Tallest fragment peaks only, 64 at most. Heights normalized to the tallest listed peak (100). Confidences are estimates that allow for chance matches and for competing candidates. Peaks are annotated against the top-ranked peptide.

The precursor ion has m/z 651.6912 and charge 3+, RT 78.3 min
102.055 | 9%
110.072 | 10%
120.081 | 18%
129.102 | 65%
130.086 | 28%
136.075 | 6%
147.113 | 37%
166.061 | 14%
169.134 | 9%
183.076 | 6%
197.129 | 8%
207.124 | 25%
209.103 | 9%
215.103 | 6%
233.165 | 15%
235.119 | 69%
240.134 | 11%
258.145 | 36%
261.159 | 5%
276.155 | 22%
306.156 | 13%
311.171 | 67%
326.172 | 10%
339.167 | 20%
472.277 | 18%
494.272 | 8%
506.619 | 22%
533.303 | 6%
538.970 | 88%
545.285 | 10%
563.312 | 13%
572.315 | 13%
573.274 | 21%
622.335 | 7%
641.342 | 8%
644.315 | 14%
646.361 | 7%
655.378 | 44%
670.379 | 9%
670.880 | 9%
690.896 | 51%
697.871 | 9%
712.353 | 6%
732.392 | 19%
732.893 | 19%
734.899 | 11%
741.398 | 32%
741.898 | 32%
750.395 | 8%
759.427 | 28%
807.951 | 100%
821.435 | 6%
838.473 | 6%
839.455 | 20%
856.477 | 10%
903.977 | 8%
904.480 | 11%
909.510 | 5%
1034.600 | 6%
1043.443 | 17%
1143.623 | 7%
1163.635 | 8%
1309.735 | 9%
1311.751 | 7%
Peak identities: 147.113 = y1; 276.155 = y2; 472.277 = y4; 759.427 = y7; 856.477 = y8; 655.378 = y12++; 690.896 = y13++; 807.951 = y15++; 183.076 = b2; 339.167 = b4; 573.274 = b6; 644.315 = b7; 641.342 = b13++; 741.398 = b15++; 839.455 = b17++; 903.977 = b18++; 129.102 = y1-H2O; 130.086 = y1-NH3; 258.145 = y2-H2O; 838.473 = y8-H2O; 732.392 = b15-H2O++; 311.171 = a4; 545.285 = a6; 169.134 = VP-CO internal; 197.129 = VP internal; 207.124 = PH-CO internal; 209.103 = HA internal; 235.119 = PH internal; 306.156 = PHA internal; 326.172 = PVE internal; 102.055 = E immonium; 110.072 = H immonium; 732.893 = b15-H2O++ isotope; 741.898 = b15++ isotope; 904.480 = b18++ isotope
Hits:
  (pyro)-QAGVPHAPVRTPSLSPVEK | near certain, 99%
Modifications: cyclisation to pyroglutamate on the N-terminus | Precursor mass error: +1.9 ppm | Intensity explained: 72% | Backbone bonds with an ion: 10 of 18 | Species: Homo sapiens | Precursor neutral mass: 1952.052 Da

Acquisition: Species of origin: Homo sapiens. Experimental condition: method: Q Exactive, LC-MS/MS. Digestion: trypsin. How were the ions fragmented? By HCD.